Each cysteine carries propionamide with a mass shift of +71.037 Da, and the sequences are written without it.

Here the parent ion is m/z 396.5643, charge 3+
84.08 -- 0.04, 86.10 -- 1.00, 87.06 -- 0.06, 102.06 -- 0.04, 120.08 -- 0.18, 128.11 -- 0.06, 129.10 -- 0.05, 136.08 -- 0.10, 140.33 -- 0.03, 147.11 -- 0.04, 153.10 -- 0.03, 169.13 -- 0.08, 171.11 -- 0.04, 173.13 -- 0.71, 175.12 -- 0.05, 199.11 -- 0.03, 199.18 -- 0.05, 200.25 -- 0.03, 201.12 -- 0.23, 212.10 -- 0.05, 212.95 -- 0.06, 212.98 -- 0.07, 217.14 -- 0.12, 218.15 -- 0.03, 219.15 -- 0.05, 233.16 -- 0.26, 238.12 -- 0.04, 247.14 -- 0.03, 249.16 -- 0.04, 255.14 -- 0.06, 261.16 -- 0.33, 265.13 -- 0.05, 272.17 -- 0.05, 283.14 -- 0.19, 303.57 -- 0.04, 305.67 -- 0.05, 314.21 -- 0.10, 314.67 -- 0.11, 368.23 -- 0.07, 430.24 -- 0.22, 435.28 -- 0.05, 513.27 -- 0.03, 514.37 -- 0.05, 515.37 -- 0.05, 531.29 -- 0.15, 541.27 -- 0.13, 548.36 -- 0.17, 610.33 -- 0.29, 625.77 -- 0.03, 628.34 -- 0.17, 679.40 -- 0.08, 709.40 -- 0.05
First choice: SILFVPTSAPR
Confidence: firm, 99%
Other possibilities: none found
Intensity explained: 67%; Cleavages seen: 7 of 10; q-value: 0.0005; Source protein: Endoplasmin (HSP90B1, Q95M18); Position in protein: 385-395
Fragment assignments:
84.08 -- 0.04 = ?, 86.10 -- 1.00 = immonium L/I, 87.06 -- 0.06 = ?, 102.06 -- 0.04 = ?, 120.08 -- 0.18 = immonium F, 128.11 -- 0.06 = ?, 129.10 -- 0.05 = ?, 136.08 -- 0.10 = ?, 140.33 -- 0.03 = ?, 147.11 -- 0.04 = ?, 153.10 -- 0.03 = ?, 169.13 -- 0.08 = ?, 171.11 -- 0.04 = internal PT-CO, 173.13 -- 0.71 = a2, 175.12 -- 0.05 = y1, 199.11 -- 0.03 = internal PT, 199.18 -- 0.05 = ?, 200.25 -- 0.03 = ?, 201.12 -- 0.23 = b2, 212.10 -- 0.05 = ?, 212.95 -- 0.06 = ?, 212.98 -- 0.07 = ?, 217.14 -- 0.12 = ?, 218.15 -- 0.03 = ?, 219.15 -- 0.05 = ?, 233.16 -- 0.26 = internal LF-CO, 238.12 -- 0.04 = ?, 247.14 -- 0.03 = ?, 249.16 -- 0.04 = ?, 255.14 -- 0.06 = y2-NH3, 261.16 -- 0.33 = internal LF, 265.13 -- 0.05 = ?, 272.17 -- 0.05 = y2, 283.14 -- 0.19 = ?, 303.57 -- 0.04 = ?, 305.67 -- 0.05 = y6-H2O++, 314.21 -- 0.10 = b3, 314.67 -- 0.11 = y6++, 368.23 -- 0.07 = ?, 430.24 -- 0.22 = y4, 435.28 -- 0.05 = ?, 513.27 -- 0.03 = ?, 514.37 -- 0.05 = ?, 515.37 -- 0.05 = ?, 531.29 -- 0.15 = y5, 541.27 -- 0.13 = ?, 548.36 -- 0.17 = ?, 610.33 -- 0.29 = y6-H2O, 625.77 -- 0.03 = ?, 628.34 -- 0.17 = y6, 679.40 -- 0.08 = ?, 709.40 -- 0.05 = y7-H2O

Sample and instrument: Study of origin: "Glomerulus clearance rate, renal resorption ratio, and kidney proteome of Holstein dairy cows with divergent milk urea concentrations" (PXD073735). Sampled organism(s): Bos taurus. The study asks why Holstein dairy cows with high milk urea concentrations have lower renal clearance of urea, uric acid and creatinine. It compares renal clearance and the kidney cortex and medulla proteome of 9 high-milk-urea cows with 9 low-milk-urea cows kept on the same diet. Kidney cortex and medulla powder was lysed, separated by SDS-PAGE, and each lane cut into 10 slices for in-gel trypsin digestion. Peptides were run on EASY-nLC 1200 C18 nanoLC with a Q Exactive HF Orbitrap; slice data merged per animal. Experimental condition: strain: German Holstein; material: kidney cortex and medulla; medium: total mixed ration, 15% crude protein. The peptides result from digestion with trypsin. Acquisition was done on Q Exactive HF.